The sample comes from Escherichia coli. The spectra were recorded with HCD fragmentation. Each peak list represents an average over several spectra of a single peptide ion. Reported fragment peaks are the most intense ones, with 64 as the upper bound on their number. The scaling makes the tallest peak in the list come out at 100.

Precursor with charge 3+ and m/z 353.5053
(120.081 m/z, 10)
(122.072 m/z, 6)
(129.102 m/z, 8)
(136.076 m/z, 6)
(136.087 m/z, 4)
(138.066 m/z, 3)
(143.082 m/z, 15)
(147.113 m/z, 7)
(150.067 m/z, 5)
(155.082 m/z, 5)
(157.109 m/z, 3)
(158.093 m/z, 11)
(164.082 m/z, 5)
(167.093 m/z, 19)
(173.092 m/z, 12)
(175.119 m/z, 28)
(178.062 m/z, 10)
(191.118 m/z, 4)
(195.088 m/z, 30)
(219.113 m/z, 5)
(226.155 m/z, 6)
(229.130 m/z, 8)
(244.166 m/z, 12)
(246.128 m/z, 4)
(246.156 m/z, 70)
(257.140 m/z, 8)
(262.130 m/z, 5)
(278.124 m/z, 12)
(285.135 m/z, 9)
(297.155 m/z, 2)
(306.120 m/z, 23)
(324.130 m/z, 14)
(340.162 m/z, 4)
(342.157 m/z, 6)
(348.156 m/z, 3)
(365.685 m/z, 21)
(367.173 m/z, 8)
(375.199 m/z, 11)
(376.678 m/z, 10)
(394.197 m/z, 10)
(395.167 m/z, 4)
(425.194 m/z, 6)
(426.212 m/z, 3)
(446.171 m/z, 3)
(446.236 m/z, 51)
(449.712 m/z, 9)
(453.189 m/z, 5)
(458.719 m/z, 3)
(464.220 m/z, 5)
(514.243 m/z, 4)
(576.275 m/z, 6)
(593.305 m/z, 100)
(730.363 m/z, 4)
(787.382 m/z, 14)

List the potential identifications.
1. AAEGHFAEAR | confident

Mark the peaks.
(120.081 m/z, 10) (immonium F)
(122.072 m/z, 6) (?)
(129.102 m/z, 8) (?)
(136.076 m/z, 6) (?)
(136.087 m/z, 4) (?)
(138.066 m/z, 3) (?)
(143.082 m/z, 15) (b2)
(147.113 m/z, 7) (?)
(150.067 m/z, 5) (?)
(155.082 m/z, 5) (?)
(157.109 m/z, 3) (y1-H2O)
(158.093 m/z, 11) (y1-NH3)
(164.082 m/z, 5) (?)
(167.093 m/z, 19) (int GH-CO)
(173.092 m/z, 12) (?)
(175.119 m/z, 28) (y1)
(178.062 m/z, 10) (?)
(191.118 m/z, 4) (int FA-CO)
(195.088 m/z, 30) (int GH)
(219.113 m/z, 5) (int FA)
(226.155 m/z, 6) (?)
(229.130 m/z, 8) (y2-NH3)
(244.166 m/z, 12) (?)
(246.128 m/z, 4) (?)
(246.156 m/z, 70) (y2)
(257.140 m/z, 8) (int HF-CO)
(262.130 m/z, 5) (?)
(278.124 m/z, 12) (?)
(285.135 m/z, 9) (int HF)
(297.155 m/z, 2) (y5 2+)
(306.120 m/z, 23) (int EGH-H2O)
(324.130 m/z, 14) (int EGH)
(340.162 m/z, 4) (?)
(342.157 m/z, 6) (int GHF)
(348.156 m/z, 3) (int FAE)
(365.685 m/z, 21) (y6 2+)
(367.173 m/z, 8) (?)
(375.199 m/z, 11) (y3)
(376.678 m/z, 10) (?)
(394.197 m/z, 10) (y7 2+)
(395.167 m/z, 4) (int AEGH)
(425.194 m/z, 6) (?)
(426.212 m/z, 3) (?)
(446.171 m/z, 3) (?)
(446.236 m/z, 51) (y4)
(449.712 m/z, 9) (y8-H2O 2+)
(453.189 m/z, 5) (?)
(458.719 m/z, 3) (y8 2+)
(464.220 m/z, 5) (?)
(514.243 m/z, 4) (?)
(576.275 m/z, 6) (y5-NH3)
(593.305 m/z, 100) (y5)
(730.363 m/z, 4) (y6)
(787.382 m/z, 14) (y7)

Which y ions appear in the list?
y1, y2, y3, y4, y5, y6, y7 and y8.

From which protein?
4-hydroxy-tetrahydrodipicolinate synthase (dapA, P0A6L2), residues 221 to 230.

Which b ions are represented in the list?
b2.

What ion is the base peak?
The ion y5 accounts for m/z 593.305: the last 5 residues (FAEAR), charge 1+.